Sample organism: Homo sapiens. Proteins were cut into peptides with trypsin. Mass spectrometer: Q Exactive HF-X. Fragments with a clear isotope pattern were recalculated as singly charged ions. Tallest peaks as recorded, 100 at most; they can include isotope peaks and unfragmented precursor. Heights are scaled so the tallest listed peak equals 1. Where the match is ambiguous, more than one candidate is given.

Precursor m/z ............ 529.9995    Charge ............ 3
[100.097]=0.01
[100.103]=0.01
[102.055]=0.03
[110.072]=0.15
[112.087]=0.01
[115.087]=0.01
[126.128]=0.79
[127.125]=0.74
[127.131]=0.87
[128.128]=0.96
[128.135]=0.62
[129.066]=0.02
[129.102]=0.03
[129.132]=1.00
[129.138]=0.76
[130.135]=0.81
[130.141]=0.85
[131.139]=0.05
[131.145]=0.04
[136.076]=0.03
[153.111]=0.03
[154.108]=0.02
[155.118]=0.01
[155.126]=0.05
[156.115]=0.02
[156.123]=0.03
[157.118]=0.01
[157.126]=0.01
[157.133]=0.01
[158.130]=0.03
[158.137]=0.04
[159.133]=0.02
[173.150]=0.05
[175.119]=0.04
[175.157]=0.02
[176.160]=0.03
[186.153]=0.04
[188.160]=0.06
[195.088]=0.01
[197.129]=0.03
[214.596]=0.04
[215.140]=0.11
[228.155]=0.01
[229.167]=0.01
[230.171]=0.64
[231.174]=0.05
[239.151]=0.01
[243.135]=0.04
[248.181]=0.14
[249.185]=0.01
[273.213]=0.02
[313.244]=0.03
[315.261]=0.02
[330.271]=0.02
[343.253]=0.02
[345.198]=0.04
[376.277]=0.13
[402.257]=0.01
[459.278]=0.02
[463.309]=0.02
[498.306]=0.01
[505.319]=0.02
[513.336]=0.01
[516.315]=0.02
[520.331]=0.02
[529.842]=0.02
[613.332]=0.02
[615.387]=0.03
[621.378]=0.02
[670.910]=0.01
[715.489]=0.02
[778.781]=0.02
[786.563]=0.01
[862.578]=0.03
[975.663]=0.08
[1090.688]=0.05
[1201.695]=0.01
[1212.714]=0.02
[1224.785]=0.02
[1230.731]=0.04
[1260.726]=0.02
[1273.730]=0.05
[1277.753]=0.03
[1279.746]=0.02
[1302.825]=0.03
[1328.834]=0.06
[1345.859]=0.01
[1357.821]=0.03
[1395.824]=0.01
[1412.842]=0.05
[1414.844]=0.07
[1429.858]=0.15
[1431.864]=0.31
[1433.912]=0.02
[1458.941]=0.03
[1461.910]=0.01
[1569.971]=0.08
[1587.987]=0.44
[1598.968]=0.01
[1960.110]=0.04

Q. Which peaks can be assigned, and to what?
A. 129.132 reporter; 128.128 reporter; 127.131 reporter; 130.141 reporter; 130.135 reporter; 126.128 reporter; 129.138 reporter; 127.125 reporter; 230.171 whole tag; 128.135 reporter; 1587.987 precursor; 376.277 y1; 215.140 a2; 975.663 y4; 1328.834 y7-NH3; 131.139 reporter; 1090.688 y5; 231.174 whole tag isotope; 243.135 b2; 131.145 reporter; 1458.941 y8; 615.387 y6-NH3^2; 102.055 a1; 862.578 y3; 505.319 y2; 613.332 b5; 1212.714 b8; 1345.859 y7; 112.087 imm. R-NH3; 498.306 b4

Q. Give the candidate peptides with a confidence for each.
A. EIVRDIK[TMT6plex]EK[TMT6plex] (confidence 0.99)

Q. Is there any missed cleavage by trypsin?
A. The missed-cleavage count is 2, with no cut after R4 and K7.